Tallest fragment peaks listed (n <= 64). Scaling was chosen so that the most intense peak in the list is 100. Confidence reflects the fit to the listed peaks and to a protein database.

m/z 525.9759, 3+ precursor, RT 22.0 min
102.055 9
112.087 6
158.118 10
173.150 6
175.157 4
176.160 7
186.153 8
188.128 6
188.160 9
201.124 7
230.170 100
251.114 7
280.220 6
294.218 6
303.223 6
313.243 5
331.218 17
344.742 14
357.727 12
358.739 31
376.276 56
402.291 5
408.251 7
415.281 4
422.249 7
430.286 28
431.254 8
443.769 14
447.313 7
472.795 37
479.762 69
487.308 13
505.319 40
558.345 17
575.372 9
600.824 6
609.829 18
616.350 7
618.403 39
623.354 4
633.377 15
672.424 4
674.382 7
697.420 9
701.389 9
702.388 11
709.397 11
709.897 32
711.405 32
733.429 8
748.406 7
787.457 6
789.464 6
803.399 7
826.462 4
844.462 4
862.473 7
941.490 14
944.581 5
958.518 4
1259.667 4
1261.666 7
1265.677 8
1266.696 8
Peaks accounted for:
mz,ion
376.276,y1 +K(+229.16)
505.319,y2 +E
618.403,y3 +I
733.429,y4 +D
862.473,y5 +E
623.354,y8^2 +VQR
331.218,b1 +(+229.16)-T
430.286,b2 +V
558.345,b3 +Q
357.727,b4^2 +R
422.249,b5^2 +E
958.518,b6 +D
479.762,b6^2
600.824,b8^2 +IE
487.308,y2-18
844.462,y5-18
697.420,b4-17
826.462,b5-17
941.490,b6-17
303.223,a1
402.291,a2
102.055,imm. E
112.087,imm. R-17
230.170,intact tag
Match: (+229.16)-TVQREDIEK(+229.16) - 0.99
Chemical formula: C62[13C]8H120N16[15N]2O22
Theoretical neutral mass: 1574.9034 Da
Precursor mass error: +1.6 ppm
Explained intensity: 54%
Precursor neutral mass: 1574.906 Da
Residues the ladder does not order: none

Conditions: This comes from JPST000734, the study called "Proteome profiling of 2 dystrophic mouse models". The biological source of the sample is Mus musculus. Sample conditions: strain: C57BL/6 background; material: tibialis anterior muscle; health: mixed: healthy and Duchenne muscular dystrophy models; time: 16 weeks of age; multiplexed genotypes: wild type, mdx, mdx52 (3 mice each); fraction: IEF fraction 69. Cleaved with trypsin. Data were collected with HCD fragmentation on Q Exactive.